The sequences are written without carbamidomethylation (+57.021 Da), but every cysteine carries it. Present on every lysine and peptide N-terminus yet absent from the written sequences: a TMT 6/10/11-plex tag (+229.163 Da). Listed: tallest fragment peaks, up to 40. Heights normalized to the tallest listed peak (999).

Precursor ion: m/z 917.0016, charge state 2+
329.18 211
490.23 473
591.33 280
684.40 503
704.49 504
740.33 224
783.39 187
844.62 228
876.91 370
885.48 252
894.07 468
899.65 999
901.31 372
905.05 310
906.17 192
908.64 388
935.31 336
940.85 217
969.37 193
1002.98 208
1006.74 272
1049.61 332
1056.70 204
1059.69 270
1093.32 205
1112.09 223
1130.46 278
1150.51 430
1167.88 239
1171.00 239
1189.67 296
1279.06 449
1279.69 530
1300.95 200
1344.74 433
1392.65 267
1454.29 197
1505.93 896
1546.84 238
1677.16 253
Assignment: VLIETLCALGAQCR
Conf.: 0.60
Matched peaks: y5 591.33, y6 704.49, y8 935.31, b1 329.18, b4 684.40

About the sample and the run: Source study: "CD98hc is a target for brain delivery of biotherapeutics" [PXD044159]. Taxon: Homo sapiens. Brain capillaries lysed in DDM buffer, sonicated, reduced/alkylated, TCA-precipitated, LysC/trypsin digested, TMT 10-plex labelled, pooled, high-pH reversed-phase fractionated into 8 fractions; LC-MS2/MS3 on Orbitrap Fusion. The protease here was trypsin. Fragmentation: CID; instrument: Orbitrap Fusion. The fragment scans are low resolution (about ±0.5 m/z).